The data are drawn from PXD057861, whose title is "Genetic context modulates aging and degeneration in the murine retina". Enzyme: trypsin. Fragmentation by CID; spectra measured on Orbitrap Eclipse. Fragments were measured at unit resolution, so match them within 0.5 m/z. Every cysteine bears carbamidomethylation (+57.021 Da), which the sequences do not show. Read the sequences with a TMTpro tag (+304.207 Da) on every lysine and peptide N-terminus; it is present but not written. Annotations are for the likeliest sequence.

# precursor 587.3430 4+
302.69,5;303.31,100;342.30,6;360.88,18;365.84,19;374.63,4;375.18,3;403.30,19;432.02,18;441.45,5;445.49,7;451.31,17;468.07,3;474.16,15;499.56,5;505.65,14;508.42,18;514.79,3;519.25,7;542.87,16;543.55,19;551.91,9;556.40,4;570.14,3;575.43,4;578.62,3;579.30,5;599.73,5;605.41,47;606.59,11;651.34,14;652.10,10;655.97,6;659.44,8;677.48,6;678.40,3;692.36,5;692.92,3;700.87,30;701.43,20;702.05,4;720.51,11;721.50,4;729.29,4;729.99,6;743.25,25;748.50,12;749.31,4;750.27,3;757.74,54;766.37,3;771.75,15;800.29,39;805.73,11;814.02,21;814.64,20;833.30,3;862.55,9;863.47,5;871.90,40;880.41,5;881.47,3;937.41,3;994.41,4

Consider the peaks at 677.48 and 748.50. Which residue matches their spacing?
A gap of 71.02 fits alanine (A), residue mass 71.04.

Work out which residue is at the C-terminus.
Lysine (K).

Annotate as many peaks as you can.
y1 = 451.31; y2 = 508.42; y3 = 605.41; y3²⁺ = 303.31; y4²⁺ = 360.88; y11²⁺ = 743.25; y12²⁺ = 771.75; y13²⁺ = 800.29; b4 = 677.48; b5 = 748.50; b6²⁺ = 403.30; b7 = 862.55; b7²⁺ = 432.02; b11²⁺ = 651.34; b12²⁺ = 700.87; b13²⁺ = 757.74; b14²⁺ = 814.02; b15²⁺ = 871.90; b4-H2O = 659.44; y4 or a5 = 720.51; y3 M+1 = 606.59; b4 M+1 = 678.40; b5 M+1 = 749.31; b7 M+1 = 863.47

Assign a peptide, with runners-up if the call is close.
{"TLASAGGPDNLVLLDPGK": "99%"}

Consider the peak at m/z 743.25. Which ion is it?
That's y11²⁺ at m/z 743.25, in other words the last 11 residues (PDNLVLLDPGK), charge 2+.